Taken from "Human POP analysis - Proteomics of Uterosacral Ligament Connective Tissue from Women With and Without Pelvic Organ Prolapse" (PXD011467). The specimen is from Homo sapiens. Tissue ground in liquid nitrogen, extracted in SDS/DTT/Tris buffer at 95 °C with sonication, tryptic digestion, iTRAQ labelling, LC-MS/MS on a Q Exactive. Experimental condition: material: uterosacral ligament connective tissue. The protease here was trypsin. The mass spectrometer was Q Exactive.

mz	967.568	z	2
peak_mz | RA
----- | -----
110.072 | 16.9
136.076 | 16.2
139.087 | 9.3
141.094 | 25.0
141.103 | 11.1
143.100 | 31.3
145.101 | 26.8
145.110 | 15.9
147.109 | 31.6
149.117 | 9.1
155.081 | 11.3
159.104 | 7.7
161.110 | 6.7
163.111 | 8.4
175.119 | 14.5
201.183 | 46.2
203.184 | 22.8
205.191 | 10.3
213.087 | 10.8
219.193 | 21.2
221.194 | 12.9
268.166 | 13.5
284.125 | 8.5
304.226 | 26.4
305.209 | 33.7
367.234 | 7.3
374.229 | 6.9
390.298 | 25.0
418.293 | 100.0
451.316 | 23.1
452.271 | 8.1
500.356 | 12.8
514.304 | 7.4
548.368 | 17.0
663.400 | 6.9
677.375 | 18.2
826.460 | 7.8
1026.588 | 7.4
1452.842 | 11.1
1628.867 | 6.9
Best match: [iTRAQ8plex]-LPGLVFLYM[Oxidation]EK[iTRAQ8plex]
Conf.: tentative
Other possibilities: none found
Ions assigned: 136.076 imm(Y) | 268.166 internal PGL | 367.234 internal PGLV | 390.298 a1+ | 418.293 b1+ | 451.316 y1+ | 514.304 internal PGLVF | 663.400 y3-CH4SO+ | 826.460 y4-CH4SO+ | 1452.842 y10-CH4SO+